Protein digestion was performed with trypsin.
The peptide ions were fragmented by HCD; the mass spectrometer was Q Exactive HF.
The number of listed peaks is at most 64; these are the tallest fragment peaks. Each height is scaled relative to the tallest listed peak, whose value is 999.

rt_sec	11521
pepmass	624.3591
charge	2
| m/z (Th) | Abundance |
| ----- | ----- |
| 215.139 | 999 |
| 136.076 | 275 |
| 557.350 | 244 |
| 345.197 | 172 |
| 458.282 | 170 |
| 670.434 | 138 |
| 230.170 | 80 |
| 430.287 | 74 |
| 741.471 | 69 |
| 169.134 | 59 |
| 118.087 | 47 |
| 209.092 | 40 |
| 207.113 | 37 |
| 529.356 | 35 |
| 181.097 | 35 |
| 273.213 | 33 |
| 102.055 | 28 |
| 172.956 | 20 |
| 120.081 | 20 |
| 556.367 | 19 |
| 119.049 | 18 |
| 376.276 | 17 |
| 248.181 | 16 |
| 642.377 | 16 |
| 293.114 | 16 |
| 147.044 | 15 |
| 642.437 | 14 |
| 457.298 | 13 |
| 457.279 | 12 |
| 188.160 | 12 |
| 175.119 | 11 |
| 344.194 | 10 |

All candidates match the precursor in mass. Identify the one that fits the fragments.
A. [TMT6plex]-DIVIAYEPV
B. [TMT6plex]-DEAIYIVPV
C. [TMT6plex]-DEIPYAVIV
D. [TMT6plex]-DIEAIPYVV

[TMT6plex]-DIVIAYEPV, candidate A.

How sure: confident, 99%
Peak labels: 118.087 -> y1, 215.139 -> y2, 345.197 -> b1, 458.282 -> b2, 557.350 -> b3, 670.434 -> b4, 741.471 -> b5, 430.287 -> a2, 529.356 -> a3, 642.437 -> a4, 293.114 -> internal YE, 102.055 -> imm(E), 136.076 -> imm(Y), 230.170 -> cleaved tag